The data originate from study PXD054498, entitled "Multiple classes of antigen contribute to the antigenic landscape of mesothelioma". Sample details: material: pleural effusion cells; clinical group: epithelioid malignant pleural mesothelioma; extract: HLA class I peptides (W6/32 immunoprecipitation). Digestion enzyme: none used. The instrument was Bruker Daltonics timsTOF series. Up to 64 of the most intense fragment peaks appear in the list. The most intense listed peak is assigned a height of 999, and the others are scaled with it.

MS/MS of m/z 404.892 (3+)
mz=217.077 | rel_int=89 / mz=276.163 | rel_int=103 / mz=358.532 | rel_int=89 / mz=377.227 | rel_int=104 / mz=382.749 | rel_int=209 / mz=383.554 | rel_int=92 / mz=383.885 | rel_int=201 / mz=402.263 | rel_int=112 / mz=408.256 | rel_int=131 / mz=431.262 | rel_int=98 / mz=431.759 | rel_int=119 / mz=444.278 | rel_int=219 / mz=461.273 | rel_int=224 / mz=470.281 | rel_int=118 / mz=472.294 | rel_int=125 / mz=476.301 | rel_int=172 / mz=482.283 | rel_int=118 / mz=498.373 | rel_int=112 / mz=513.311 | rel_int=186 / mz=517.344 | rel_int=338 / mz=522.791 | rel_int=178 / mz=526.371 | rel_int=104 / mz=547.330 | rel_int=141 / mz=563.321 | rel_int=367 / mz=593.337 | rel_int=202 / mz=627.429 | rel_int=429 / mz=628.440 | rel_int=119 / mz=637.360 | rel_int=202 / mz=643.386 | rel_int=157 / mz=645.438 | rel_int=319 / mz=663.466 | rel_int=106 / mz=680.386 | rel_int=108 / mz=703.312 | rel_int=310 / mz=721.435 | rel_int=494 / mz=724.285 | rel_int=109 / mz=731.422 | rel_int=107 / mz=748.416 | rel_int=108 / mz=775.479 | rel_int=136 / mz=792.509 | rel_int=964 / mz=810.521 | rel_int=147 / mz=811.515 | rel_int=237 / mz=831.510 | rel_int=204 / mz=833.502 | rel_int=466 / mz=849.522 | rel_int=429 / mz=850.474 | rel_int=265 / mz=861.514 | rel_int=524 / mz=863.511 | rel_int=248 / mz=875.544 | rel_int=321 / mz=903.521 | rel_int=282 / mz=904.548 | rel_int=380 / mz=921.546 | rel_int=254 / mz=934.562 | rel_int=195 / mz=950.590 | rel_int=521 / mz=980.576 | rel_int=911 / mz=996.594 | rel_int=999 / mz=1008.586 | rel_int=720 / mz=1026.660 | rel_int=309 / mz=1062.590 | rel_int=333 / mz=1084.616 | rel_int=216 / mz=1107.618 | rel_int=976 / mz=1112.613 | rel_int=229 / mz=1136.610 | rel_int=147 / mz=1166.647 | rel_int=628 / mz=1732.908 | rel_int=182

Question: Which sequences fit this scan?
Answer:
* SEFKKKLFW (secure, 99%)

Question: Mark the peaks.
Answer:
217.077	b2
431.262	b7^2
498.373	int. KKKL
517.344	int. KKLF
563.321	y8^2
593.337	y4
721.435	y5
731.422	b6-17
748.416	b6
849.522	y6
861.514	b7
980.576	a8
996.594	y7
1008.586	b8
1107.618	y8-18

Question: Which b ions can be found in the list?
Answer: b2, b6, b7 and b8.

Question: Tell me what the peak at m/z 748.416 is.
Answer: Assignment for m/z 748.416: b6, i.e. the first 6 residues (SEFKKK), charge 1+.